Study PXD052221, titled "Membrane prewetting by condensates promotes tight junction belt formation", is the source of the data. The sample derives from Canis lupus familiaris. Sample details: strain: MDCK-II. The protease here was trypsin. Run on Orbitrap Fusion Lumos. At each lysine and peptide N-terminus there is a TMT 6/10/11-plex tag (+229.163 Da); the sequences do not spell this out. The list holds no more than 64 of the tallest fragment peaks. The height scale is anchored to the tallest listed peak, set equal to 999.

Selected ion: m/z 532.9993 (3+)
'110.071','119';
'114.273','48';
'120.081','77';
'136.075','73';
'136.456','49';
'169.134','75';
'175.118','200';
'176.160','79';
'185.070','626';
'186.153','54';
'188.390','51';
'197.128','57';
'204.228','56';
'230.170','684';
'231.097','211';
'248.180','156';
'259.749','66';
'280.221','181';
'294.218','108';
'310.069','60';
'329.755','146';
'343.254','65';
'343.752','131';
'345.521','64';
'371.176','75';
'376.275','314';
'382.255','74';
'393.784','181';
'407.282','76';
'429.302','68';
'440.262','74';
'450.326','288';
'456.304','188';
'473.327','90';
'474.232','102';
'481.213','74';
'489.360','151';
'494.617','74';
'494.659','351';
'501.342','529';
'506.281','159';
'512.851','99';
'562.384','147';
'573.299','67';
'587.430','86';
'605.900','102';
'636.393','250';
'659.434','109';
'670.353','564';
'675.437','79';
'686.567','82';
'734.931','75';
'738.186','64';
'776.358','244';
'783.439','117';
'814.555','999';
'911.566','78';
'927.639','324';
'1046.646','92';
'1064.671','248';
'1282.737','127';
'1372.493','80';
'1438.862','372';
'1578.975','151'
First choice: KVQIPVSRPD
Confidence: confident, 99%
Elemental formula: C66[13C]8H127N17[15N]2O19
Precursor mass error: -0.3 ppm
Explained intensity: 36%
Bond coverage: 8 of 9
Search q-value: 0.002
From protein: Tight junction protein 1 (TJP1, O97758)
Observed mass: 1595.976 Da
Cleavage: one end was not made by the enzyme
Residues the ladder does not order: P9-D10
Fragment matches: y2 at 231.097, y4 at 474.232, y5 at 573.299, y6 at 670.353, y7 at 783.439, b1 at 587.430, b1²⁺ at 294.218, b2²⁺ at 343.752, b3 at 814.555, b4 at 927.639, b5²⁺ at 512.851, b6²⁺ at 562.384, b7²⁺ at 605.900, b8-NH3²⁺ at 675.437, internal PVSR at 440.262, tag ion at 230.170